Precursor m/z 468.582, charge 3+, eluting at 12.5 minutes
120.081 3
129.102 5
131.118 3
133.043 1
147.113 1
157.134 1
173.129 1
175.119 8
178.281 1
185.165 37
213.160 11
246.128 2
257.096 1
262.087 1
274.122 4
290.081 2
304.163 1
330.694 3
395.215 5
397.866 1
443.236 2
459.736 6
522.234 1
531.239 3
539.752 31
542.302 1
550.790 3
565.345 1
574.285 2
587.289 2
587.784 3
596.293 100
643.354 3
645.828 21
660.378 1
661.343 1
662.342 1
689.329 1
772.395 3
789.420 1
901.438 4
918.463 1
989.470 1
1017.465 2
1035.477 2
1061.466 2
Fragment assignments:
| m/z | ion |
|---|---|
| 133.043 | imm. C(cam) |
| 175.119 | y_1 |
| 185.165 | a_2 |
| 213.160 | b_2 |
| 246.128 | LC[Carbamidomethyl]-28 internal |
| 262.087 | C[Carbamidomethyl]E-28 internal |
| 274.122 | LC[Carbamidomethyl] internal |
| 290.081 | C[Carbamidomethyl]E internal |
| 304.163 | y_2 |
| 330.694 | y_5^2 |
| 395.215 | y_6^2 |
| 397.866 | y_9^3 |
| 443.236 | y_3-17 |
| 459.736 | y_7^2 |
| 531.239 | y_8-17^2 |
| 539.752 | y_8^2 |
| 542.302 | y_4-17 |
| 550.790 | b_9^2 |
| 587.289 | y_9-18^2 |
| 587.784 | y_9-17^2 |
| 596.293 | y_9^2 |
| 643.354 | y_5-17 |
| 645.828 | y_10^2 |
| 660.378 | y_5 |
| 772.395 | y_6-17 |
| 789.420 | y_6 |
| 901.438 | y_7-17 |
| 918.463 | y_7 |
| 1061.466 | y_8-17 |
Rank 1: LVLC[Carbamidomethyl]EETVRER [confident]
Modifications: carbamidomethylation on C4
Calculated monoisotopic mass: 1402.7238 Da
Intensity explained: 90%
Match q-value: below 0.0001
Measured neutral mass: 1402.724 Da
Order not shown by the fragments: T7-R9

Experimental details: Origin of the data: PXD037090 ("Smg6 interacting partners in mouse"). Sample organism: Mus musculus. Proteolysis: trypsin. Instrument and fragmentation method: LTQ Orbitrap Elite, HCD.